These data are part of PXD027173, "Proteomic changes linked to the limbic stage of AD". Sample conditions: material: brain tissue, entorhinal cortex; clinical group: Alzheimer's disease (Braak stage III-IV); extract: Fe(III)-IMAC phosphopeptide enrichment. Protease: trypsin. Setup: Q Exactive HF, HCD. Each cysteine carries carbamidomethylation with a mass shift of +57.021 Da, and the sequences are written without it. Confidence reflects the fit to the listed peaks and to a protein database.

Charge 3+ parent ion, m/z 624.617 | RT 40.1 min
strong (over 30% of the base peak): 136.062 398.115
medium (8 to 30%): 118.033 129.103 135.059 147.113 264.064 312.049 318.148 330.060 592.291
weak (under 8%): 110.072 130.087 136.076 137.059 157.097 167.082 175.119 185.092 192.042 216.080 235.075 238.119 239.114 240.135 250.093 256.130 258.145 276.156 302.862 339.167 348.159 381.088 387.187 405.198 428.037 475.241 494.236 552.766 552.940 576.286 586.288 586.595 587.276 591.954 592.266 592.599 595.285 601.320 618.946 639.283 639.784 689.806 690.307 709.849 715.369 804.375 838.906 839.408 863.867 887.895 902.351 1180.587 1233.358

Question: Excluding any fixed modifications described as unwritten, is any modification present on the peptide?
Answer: Yes. Reportable: phosphorylation on S11.

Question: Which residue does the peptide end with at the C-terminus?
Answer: Lysine (K).

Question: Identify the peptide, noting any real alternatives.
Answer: PSATHTPFHQS(ph)PVEEK (99%)

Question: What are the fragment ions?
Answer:
imm(H)	110.072
y1-H2O	129.103
y1-NH3	130.087
y1	147.113
a2	157.097
b2-H2O	167.082
b2	185.092
b3-H2O	238.119
b3	256.130
y2-H2O	258.145
y2	276.156
b4-H2O	339.167
y3-H2O	387.187
y3	405.198
b5	494.236
b10²⁺	552.766
b11-H3PO4²⁺	587.276
precursor-H3PO4³⁺	591.954
y15³⁺	592.266
b6	595.285
y5	601.320
precursor-NH3³⁺	618.946
y10²⁺	639.283
y11²⁺	689.806
y11²⁺ isotope	690.307
y15-H3PO4²⁺	838.906
b8	839.408
y15²⁺	887.895